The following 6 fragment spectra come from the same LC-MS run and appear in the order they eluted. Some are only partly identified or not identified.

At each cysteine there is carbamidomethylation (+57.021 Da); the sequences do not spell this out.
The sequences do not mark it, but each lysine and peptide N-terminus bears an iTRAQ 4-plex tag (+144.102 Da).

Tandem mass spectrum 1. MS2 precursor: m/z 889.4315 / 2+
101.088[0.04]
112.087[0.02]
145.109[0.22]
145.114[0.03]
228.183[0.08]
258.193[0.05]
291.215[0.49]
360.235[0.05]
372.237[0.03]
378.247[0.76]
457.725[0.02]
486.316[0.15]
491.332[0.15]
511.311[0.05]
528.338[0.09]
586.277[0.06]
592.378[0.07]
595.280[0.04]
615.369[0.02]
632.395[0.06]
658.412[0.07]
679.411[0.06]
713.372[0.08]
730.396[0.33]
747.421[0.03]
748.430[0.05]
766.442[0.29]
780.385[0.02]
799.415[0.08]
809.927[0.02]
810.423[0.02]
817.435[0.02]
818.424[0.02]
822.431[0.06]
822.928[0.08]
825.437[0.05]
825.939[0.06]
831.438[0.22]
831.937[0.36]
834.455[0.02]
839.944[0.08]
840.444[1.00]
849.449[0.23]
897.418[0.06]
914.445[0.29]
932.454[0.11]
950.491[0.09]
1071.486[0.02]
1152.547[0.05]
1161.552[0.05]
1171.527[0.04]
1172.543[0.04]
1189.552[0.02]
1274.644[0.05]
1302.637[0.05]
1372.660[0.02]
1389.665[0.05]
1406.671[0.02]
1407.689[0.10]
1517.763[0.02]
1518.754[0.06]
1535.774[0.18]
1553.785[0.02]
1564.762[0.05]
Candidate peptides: {"LNRSDS(+79.97)DSSTLSK": 0.85, "LNRSDSDS(+79.97)STLSK": 0.10}
Too few site-determining ions to place the modification firmly.
Formula: C63[13C]6H121N20[15N]2O30P; Theoretical neutral mass: 1776.8499 Da; Mass error: -0.8 ppm; Protein's organism: Mus musculus; Order not fixed by the main ion series: S6-D7
Fragment annotation for the leading candidate: immonium R-NH3 = 112.087 | intact tag = 145.109 | b1 = 258.193 | y1 = 291.215 | y2-H2O = 360.235 | b2 = 372.237 | y2 = 378.247 | b7-H3PO4^2 = 457.725 | y3 = 491.332 | b3-NH3 = 511.311 | b3 = 528.338 | y4 = 592.378 | b10-H3PO4^2 = 595.280 | b4 = 615.369 | y5 = 679.411 | b5-NH3 = 713.372 | b5 = 730.396 | y6-H2O = 748.430 | y6 = 766.442 | b6-H3PO4 = 799.415 | parent-H3PO4^2 = 840.444 | b7-H3PO4 = 914.445 | y8-H3PO4 = 950.491 | y10-H3PO4 = 1152.547 | b10-H3PO4 = 1189.552 | b11-H3PO4 = 1302.637 | b12-H3PO4 = 1389.665

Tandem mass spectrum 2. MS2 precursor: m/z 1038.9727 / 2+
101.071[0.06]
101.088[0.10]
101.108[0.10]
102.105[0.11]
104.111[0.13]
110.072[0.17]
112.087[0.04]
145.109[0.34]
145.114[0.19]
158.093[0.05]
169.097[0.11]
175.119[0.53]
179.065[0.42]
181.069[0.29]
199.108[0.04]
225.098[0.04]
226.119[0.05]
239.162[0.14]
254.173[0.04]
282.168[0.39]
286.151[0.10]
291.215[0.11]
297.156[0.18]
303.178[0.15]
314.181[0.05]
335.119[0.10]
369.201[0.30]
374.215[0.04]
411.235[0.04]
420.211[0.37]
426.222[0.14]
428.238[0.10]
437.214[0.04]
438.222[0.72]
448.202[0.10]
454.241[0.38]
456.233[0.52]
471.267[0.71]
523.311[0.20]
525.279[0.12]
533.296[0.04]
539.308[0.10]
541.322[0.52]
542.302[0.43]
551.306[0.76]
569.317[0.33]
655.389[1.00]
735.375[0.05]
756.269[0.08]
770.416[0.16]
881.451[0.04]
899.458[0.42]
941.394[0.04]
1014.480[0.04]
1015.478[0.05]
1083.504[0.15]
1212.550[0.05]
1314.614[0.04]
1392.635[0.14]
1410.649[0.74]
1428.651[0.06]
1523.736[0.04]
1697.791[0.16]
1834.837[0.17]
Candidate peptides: {"HSSLPTES(+79.97)DEDIAPAQR": 0.95}
Formula: C80[13C]3H134N24[15N]O35P; Theoretical neutral mass: 2075.9283 Da; Mass error: +1.2 ppm; Protein's organism: Mus musculus; Order not fixed by the main ion series: P5-S8
Fragment annotation: immonium Q = 101.071 | immonium H = 110.072 | immonium R-NH3 = 112.087 | intact tag = 145.109 | y1-NH3 = 158.093 | internal-AP = 169.097 | y1 = 175.119 | internal-PT = 199.108 | a1 = 254.173 | b1 = 282.168 | y2-NH3 = 286.151 | internal-PAQ = 297.156 | y2 = 303.178 | b2 = 369.201 | y3 = 374.215 | a3 = 428.238 | b3-H2O = 438.222 | y4-NH3 = 454.241 | b3 = 456.233 | y4 = 471.267 | y5-NH3 = 525.279 | a4 = 541.322 | y5 = 542.302 | b4-H2O = 551.306 | b4 = 569.317 | y6 = 655.389 | y7 = 770.416 | y8-H2O = 881.451 | y8 = 899.458 | y9 = 1014.480 | y9+i = 1015.478 | y10-H3PO4 = 1083.504 | y11-H3PO4 = 1212.550 | y13-H3PO4 = 1410.649 | y14-H3PO4 = 1523.736 | y16-H3PO4 = 1697.791

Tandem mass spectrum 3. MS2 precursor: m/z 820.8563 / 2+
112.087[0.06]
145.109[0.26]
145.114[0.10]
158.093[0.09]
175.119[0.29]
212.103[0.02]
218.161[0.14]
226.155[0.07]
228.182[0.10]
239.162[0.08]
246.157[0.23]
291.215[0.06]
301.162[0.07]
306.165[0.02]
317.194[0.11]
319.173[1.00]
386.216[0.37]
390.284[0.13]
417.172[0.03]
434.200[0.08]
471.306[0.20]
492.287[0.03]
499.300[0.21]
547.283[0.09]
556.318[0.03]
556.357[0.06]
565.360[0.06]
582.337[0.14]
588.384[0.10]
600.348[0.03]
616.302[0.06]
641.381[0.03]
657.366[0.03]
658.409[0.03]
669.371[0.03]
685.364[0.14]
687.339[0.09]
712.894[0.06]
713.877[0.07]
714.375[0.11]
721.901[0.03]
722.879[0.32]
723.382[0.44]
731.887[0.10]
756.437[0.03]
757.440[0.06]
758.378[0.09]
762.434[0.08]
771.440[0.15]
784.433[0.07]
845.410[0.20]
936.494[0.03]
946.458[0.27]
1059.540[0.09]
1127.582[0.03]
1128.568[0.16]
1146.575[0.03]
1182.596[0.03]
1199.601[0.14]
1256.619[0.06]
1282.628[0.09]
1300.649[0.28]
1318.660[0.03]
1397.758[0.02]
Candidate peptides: {"TAS(+79.97)LTSAAS(+79.97)IDGSR": 0.99}
Formula: C57[13C]3H107N18[15N]O30P2; Theoretical neutral mass: 1639.6977 Da; Mass error: +0.2 ppm; Protein's organism: Mus musculus; Order not fixed by the main ion series: S3-S9, G12-S13
Fragment annotation: immonium R-NH3 = 112.087 | intact tag = 145.109 | y1-NH3 = 158.093 | y1 = 175.119 | a1 = 218.161 | b1 = 246.157 | y3-H2O = 301.162 | b2 = 317.194 | y3 = 319.173 | b3-H3PO4 = 386.216 | y4-NH3 = 417.172 | y4 = 434.200 | b4-H3PO4 = 499.300 | y5 = 547.283 | b5-H3PO4 = 600.348 | y6-H3PO4 = 616.302 | y7-H3PO4 = 687.339 | y8-H3PO4 = 758.378 | y9-H3PO4 = 845.410 | y10-H3PO4 = 946.458 | y11-H3PO4 = 1059.540

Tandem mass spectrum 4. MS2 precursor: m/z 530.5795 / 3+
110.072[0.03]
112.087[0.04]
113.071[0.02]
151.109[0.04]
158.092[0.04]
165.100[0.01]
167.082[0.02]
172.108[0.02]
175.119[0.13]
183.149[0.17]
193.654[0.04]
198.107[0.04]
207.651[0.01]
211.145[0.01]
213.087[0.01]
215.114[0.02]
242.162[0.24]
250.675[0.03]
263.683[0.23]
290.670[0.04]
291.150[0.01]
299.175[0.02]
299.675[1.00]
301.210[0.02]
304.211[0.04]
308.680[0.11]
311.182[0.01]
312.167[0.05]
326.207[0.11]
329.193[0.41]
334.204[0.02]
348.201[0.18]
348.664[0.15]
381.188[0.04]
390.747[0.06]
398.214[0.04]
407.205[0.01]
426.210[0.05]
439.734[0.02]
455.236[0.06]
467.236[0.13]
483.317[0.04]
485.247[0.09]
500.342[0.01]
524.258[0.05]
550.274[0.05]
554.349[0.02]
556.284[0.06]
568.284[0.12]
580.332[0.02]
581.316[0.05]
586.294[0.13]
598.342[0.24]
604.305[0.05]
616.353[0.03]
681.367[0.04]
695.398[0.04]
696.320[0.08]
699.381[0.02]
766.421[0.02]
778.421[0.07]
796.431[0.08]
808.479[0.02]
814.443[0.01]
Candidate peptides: {"RIS(+79.97)DPLTSS(+79.97)PGR": 0.98}
Formula: C57[13C]3H106N19[15N]O26P2; Theoretical neutral mass: 1588.7133 Da; Mass error: +2.1 ppm; Protein's organism: Mus musculus; Order not fixed by the main ion series: P5-S9, P10-G11
Fragment annotation: immonium R-NH3 = 112.087 | b1^2 = 151.109 | y1-NH3 = 158.092 | y3^2 = 165.100 | y1 = 175.119 | internal-PL-CO = 183.149 | b2^2 = 207.651 | internal-PL = 211.145 | internal-DP = 213.087 | y2-NH3 = 215.114 | b3-H3PO4^2 = 242.162 | b3^2 = 291.150 | b4-H3PO4^2 = 299.675 | b1 = 301.210 | y3-H2O = 311.182 | y3-NH3 = 312.167 | y3 = 329.193 | b5-H3PO4^2 = 348.201 | b4^2 = 348.664 | y4-H3PO4 = 398.214 | b3-H3PO4 = 483.317 | y5-H3PO4 = 485.247 | y6-H3PO4 = 586.294 | b4-H3PO4 = 598.342 | b5-H3PO4 = 695.398 | b4 = 696.320 | y7-H3PO4 = 699.381 | y8-H3PO4 = 796.431 | b6-H3PO4 = 808.479

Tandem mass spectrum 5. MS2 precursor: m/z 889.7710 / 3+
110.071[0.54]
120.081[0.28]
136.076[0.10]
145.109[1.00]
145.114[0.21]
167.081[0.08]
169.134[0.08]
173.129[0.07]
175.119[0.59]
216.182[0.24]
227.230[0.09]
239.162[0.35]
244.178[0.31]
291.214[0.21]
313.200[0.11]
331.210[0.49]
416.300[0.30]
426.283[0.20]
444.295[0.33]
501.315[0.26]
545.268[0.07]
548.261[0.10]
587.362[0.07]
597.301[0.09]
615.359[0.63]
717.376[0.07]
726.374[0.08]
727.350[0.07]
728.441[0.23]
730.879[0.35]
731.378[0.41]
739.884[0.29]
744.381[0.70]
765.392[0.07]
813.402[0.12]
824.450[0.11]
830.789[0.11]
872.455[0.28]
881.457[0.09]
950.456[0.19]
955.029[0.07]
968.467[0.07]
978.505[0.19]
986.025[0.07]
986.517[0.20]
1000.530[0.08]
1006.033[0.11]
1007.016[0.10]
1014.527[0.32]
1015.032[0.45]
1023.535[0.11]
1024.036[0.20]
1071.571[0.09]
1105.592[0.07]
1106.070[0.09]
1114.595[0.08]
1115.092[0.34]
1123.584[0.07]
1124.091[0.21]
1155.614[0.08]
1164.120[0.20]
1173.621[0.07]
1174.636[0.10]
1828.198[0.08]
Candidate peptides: {"VSIGNITLS(+79.97)PAVSRHS(+79.97)PVQMNR": 0.60, "VSIGNIT(+79.97)LSPAVSRHS(+79.97)PVQMNR": 0.30}
Too few site-determining ions to place the modification firmly.
Protein's organism: Mus musculus
Fragment annotation for the leading candidate: immonium H = 110.071 | intact tag = 145.109 | y1 = 175.119 | a1 = 216.182 | b1 = 244.178 | b2-H2O = 313.200 | b2 = 331.210 | a3 = 416.300 | b3-H2O = 426.283 | b3 = 444.295 | b4 = 501.315 | y4 = 548.261 | a5 = 587.362 | y10-H3PO4^2 = 597.301 | b5 = 615.359 | y6-NH3 = 727.350 | b6 = 728.441 | y13-H3PO4^2 = 730.879 | y13-H3PO4^2+i = 731.378 | y6 = 744.381 | y7-H3PO4 = 813.402 | y8-H3PO4 = 950.456

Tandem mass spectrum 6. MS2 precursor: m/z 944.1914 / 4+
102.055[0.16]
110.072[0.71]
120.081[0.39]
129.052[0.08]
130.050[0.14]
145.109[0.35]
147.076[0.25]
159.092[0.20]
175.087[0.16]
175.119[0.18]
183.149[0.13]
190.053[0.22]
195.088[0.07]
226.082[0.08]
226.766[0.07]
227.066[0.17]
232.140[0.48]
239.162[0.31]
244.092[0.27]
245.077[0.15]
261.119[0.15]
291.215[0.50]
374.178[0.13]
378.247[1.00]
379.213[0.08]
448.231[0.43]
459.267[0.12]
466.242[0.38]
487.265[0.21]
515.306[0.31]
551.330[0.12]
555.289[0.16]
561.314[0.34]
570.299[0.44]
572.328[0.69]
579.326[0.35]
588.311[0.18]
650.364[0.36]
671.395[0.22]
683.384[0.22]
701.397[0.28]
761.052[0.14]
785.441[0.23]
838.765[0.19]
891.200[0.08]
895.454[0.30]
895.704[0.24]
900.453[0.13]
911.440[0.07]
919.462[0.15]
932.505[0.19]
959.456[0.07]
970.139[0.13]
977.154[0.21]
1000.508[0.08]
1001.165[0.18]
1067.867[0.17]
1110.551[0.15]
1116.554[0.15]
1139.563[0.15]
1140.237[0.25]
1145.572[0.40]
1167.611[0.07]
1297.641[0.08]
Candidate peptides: {"SFSLASS(+79.97)GNS(+79.97)PISQRRPSQNAMSFFNVGHSK": 0.20, "SFSLAS(+79.97)SGNS(+79.97)PISQRRPSQNAMSFFNVGHSK": 0.20, "SFSLASSGNS(+79.97)PISQRRPS(+79.97)QNAMSFFNVGHSK": 0.05, "SFSLASSGNS(+79.97)PIS(+79.97)QRRPSQNAMSFFNVGHSK": 0.05}
Too few site-determining ions to place the modification firmly.
Fragment annotation for the leading candidate: immonium H = 110.072 | immonium F = 120.081 | intact tag = 145.109 | internal-GH = 195.088 | b1 = 232.140 | y1 = 291.215 | y2 = 378.247 | b2 = 379.213 | b3-H2O = 448.231 | b3 = 466.242 | y3 = 515.306 | a4 = 551.330 | b4-H2O = 561.314 | y4 = 572.328 | b4 = 579.326 | b5 = 650.364 | y5 = 671.395 | y6 = 785.441 | y7 = 932.505 | y10 = 1297.641

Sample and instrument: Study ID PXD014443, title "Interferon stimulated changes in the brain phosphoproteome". This one is from Mus musculus. The study asks how type I interferon (IFN-α) changes protein phosphorylation in the brain. Primary mouse microglia and astrocytes were treated with IFN-α for 0, 5, 15 and 30 min, and cerebella of transgenic GIFN39 mice with brain-targeted IFN-α production were compared with wild-type mice. Conditions were multiplexed with isobaric labels, and peptides were split into phospho-enriched and non-phosphorylated populations with HILIC fractionation. Urea/thiourea lysis, reduction/alkylation, trypsin digestion, 4-plex iTRAQ labelling, phosphopeptide enrichment into single, multi and non-phosphorylated pools, offline HILIC fractionation (10 fractions), DDA on Q Exactive Plus. Digestion enzyme: trypsin.